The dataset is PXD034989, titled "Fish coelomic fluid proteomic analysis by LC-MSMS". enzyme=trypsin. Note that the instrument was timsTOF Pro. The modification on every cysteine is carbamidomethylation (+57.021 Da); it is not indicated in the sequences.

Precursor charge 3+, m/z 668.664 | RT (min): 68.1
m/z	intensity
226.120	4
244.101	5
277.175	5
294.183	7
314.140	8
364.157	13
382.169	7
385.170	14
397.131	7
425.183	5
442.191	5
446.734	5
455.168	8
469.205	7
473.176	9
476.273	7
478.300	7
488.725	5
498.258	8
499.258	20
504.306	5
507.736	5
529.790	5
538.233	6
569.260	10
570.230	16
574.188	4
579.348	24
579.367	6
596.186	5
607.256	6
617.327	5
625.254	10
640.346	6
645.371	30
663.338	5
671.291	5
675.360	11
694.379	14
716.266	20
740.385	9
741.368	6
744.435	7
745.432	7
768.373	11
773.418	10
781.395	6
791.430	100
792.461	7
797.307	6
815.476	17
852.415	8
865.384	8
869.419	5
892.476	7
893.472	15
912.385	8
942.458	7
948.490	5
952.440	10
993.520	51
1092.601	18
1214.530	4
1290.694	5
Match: DQPQCSPVVTTPDTAIFK - high, 99%
PTMs: only the fixed ones
Chemical formula: C87H138N22O30S
Matched intensity: 46%
Protein: Zona pellucida sperm-binding protein 4-like (LOC116065541, A0A8D0A457)
Neutral mass: 2002.970 Da
Order not shown by the fragments: D1-Q4, C5-S6, P7-V8, A15-I16, F17-K18
Peak identities: 294.183 is y2 +FK; 478.300 is y4 +AI; 579.348 is y5 +T; 694.379 is y6 +D; 791.430 is y7 +P; 892.476 is y8 +T; 446.734 is y8++; 993.520 is y9 +T; 1092.601 is y10 +V; 469.205 is b4; 716.266 is b6 +CS; 912.385 is b8 +PV; 773.418 is y7-H2O; 385.170 is int PDTA; 498.258 is int PDTAI; 570.230 is int PQCSP